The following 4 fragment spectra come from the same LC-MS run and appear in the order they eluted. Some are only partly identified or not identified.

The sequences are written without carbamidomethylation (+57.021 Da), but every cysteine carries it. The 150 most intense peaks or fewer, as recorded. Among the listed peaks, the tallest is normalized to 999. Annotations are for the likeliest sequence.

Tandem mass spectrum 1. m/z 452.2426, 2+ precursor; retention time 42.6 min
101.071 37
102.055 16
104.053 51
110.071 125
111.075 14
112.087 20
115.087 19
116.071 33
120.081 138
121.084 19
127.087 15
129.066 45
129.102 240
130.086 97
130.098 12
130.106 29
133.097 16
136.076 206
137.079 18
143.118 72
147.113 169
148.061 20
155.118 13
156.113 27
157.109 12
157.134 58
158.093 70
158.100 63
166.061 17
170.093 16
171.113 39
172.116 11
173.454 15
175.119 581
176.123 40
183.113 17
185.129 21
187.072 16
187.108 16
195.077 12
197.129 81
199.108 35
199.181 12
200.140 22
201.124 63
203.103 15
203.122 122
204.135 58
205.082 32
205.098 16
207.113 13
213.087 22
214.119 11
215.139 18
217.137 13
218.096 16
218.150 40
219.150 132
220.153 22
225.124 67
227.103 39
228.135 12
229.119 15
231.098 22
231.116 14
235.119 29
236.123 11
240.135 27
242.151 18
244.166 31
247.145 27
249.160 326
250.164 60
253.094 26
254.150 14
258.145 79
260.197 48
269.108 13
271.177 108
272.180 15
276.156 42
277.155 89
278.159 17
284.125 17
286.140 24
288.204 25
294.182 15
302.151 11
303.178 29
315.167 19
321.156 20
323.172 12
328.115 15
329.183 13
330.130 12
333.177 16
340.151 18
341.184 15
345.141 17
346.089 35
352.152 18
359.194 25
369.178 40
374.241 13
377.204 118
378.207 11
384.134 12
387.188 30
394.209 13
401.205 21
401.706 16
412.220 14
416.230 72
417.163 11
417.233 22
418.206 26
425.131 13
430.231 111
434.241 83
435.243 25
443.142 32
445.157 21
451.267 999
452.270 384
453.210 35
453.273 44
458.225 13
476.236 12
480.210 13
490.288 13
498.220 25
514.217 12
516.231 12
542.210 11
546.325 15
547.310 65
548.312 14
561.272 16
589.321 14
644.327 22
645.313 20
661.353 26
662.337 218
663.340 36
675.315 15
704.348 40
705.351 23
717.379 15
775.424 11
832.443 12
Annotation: 147.113 is y1 +K; 276.156 is y2 +E; 704.348 is y6; 200.140 is b2 +KA; 271.177 is b3 +A; 129.102 is y1-H2O; 130.086 is y1-NH3; 258.145 is y2-H2O; 183.113 is b2-NH3; 254.150 is b3-NH3; 102.055 is immonium E; 130.106 is y1-H2O 13C; 272.180 is b3 13C; 705.351 is y6 13C
Best hit: KAAELDEK (less likely, 25%); else QLDDLATK (less likely, 10%)

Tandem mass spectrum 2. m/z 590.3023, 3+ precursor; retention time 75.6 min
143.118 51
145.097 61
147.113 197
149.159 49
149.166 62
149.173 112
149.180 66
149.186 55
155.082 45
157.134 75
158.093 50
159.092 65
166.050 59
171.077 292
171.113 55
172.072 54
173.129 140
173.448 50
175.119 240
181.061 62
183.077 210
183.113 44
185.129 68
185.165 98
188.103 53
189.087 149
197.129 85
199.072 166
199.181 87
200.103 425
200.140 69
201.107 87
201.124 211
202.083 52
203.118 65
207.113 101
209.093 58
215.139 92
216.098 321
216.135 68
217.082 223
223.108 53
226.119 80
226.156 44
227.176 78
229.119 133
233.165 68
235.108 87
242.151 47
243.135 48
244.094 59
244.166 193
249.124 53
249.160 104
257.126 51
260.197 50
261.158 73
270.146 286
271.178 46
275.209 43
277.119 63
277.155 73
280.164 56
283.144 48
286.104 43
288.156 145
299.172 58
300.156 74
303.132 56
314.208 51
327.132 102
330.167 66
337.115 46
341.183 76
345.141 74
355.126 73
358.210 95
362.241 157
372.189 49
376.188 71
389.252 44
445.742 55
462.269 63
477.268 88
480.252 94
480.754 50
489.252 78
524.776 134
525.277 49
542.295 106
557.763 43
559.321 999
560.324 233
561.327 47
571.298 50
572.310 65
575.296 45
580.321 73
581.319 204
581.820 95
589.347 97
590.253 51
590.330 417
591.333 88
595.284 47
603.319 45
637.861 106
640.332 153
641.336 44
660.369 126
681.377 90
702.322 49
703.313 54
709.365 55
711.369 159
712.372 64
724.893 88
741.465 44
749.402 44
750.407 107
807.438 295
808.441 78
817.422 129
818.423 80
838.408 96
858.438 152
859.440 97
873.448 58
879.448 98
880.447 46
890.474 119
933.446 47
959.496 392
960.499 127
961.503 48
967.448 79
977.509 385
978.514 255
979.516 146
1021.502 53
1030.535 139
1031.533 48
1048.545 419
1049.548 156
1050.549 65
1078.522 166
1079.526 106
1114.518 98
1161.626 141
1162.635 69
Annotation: 175.119 is y1 +R; 580.321 is y4 +YNK; 709.365 is y5 +E; 838.408 is y6 +E; 967.448 is y7 +E; 1114.518 is y8 +F; 557.763 is y8²⁺; 542.295 is b5; 158.093 is y1-NH3; 226.119 is b2-NH3
Best hit: NKIDAIFEEEYNKR (highly likely, 90%)
Looks chimeric with: TDLYAQGYFAYDSKK, charge 3, m/z 590.62; its peaks: 147.113 is y1; 217.082 is b2; 275.209 is y2; 330.167 is b3; 362.241 is y3; 477.268 is y4; 640.332 is y5; 711.369 is y6; 858.438 is y7; 1021.502 is y8; 1078.522 is y9

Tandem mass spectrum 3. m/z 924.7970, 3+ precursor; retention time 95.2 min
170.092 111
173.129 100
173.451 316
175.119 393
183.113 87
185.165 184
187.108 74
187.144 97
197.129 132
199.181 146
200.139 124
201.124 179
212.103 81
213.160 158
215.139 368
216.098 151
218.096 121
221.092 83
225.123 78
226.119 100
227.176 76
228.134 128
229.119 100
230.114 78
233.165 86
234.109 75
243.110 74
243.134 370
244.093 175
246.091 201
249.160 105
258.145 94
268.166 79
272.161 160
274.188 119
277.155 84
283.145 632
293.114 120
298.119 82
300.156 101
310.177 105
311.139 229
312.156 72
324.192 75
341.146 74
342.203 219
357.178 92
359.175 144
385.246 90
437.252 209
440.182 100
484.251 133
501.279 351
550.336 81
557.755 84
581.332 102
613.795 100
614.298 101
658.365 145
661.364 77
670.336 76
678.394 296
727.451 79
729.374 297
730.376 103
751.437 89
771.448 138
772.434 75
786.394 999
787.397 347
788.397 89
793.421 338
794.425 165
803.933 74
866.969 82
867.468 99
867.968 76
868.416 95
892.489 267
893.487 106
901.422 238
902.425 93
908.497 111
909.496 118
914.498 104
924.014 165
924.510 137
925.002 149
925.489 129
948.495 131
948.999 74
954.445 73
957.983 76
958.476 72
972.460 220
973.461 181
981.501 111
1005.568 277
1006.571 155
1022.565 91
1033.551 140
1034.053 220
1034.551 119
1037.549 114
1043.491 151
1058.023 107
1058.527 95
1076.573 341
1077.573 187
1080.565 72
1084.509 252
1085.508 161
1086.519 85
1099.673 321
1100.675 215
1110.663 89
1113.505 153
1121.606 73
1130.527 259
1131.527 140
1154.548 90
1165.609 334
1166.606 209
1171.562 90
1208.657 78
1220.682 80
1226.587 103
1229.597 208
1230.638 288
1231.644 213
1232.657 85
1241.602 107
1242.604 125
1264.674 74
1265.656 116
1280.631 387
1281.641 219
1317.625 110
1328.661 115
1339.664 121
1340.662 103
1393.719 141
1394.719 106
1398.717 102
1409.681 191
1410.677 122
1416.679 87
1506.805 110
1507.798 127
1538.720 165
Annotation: 175.119 is y1 +R; 274.188 is y2 +V; 437.252 is y3 +Y; 550.336 is y4 +I; 678.394 is y5 +Q; 793.421 is y6 +D; 892.489 is y7 +V; 1005.568 is y8 +L; 1165.609 is y9 +C; 1130.527 is y17²⁺; 227.176 is b2 +IL; 385.246 is b4 +TG; 661.364 is y5-NH3; 908.497 is b8-NH3; 1241.602 is b20-NH3²⁺; 199.181 is a2; 794.425 is y6 13C; 893.487 is y7 13C; 909.496 is b8-NH3 13C; 1006.571 is y8 13C; 1166.606 is y9 13C
Best hit: ILTGKM[Oxidation]HKFYEENCLVDQIYVR (highly likely, 90%); else ITLGKM[Oxidation]HKFYEENCLVDQIYVR (less likely, 10%)

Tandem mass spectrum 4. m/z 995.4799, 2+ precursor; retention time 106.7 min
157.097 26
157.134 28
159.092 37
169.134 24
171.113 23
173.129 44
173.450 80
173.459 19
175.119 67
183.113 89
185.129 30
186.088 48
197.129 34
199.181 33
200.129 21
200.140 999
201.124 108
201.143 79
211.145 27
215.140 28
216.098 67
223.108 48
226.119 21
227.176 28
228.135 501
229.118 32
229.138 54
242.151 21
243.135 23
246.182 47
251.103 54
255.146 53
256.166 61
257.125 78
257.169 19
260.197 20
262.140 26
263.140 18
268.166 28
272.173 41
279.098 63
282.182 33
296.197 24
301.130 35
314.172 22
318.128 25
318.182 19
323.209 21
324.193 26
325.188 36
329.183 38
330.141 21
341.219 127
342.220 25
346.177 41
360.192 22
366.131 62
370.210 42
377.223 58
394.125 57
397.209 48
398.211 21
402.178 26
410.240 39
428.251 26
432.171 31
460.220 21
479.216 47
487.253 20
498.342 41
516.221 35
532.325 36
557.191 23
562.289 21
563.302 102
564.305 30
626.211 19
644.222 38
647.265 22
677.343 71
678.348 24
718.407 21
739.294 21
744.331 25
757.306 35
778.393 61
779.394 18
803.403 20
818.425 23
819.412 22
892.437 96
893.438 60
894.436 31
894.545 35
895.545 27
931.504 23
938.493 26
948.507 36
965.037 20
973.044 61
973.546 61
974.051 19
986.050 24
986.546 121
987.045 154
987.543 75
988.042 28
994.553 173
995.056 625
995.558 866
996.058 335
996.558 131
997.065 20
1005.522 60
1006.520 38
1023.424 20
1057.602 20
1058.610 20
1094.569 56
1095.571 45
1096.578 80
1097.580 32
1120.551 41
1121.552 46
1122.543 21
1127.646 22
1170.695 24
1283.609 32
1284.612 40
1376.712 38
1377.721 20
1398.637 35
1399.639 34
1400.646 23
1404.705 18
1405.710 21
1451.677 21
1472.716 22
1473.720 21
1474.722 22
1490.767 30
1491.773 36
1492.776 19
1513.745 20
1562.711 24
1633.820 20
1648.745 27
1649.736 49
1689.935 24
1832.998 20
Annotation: -
Best hit: no confident match
A peptide near this m/z would explain some peaks: RTMTLTNLYPGIEILPR, charge 2, m/z 994.55; its peaks: 175.119 is y1; 272.173 is y2; 498.342 is y4; 818.425 is b7; 894.545 is y8; 931.504 is b8; 1057.602 is y9; 1094.569 is b9; 1170.695 is y10; 1490.767 is b13

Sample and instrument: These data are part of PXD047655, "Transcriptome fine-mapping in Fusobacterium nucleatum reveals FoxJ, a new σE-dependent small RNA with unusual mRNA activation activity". The biological material was derived from Fusobacterium nucleatum subsp. nucleatum ATCC 23726. The sample: strain: ATCC 23726; material: cells; genome: NZ_CP028109.1. enzyme=trypsin. Tandem mass spectra were obtained on Orbitrap Fusion by means of HCD fragmentation.